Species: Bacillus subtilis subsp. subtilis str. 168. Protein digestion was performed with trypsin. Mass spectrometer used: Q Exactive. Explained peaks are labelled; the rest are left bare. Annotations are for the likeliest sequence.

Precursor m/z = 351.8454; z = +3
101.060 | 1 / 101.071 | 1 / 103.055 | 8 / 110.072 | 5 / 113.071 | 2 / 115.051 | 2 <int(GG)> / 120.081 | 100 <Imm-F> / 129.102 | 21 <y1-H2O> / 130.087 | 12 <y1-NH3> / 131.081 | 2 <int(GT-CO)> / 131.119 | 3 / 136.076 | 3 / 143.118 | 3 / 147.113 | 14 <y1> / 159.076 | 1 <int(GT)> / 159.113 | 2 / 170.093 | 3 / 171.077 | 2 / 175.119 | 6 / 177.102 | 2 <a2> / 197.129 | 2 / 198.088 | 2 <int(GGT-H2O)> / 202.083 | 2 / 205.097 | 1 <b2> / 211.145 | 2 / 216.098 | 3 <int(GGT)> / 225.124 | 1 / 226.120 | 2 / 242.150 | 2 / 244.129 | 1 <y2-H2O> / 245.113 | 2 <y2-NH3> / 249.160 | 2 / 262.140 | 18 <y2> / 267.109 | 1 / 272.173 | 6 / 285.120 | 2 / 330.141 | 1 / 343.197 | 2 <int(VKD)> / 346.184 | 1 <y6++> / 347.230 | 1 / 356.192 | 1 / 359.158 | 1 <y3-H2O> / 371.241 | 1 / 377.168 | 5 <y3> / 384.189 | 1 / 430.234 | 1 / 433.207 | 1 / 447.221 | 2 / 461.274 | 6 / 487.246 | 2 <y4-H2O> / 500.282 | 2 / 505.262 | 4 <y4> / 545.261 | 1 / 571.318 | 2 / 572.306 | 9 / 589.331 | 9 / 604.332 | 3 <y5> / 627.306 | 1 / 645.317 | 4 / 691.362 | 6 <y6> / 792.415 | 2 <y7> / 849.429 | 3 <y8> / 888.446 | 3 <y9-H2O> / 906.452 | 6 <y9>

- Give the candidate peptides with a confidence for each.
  {"FGGTSVKDDK": 0.99}

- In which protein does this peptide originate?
  Aspartokinase 1 (dapG, Q04795), residues 8 to 17.

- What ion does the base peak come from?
  Assignment for m/z 120.081: Imm-F, i.e. the immonium ion of phenylalanine.

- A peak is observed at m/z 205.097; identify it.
  That's b2 at m/z 205.097, in other words the first 2 residues (FG), charge 1+.

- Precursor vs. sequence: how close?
  With a calculated m/z of 351.8452, the error comes to +0.5 ppm.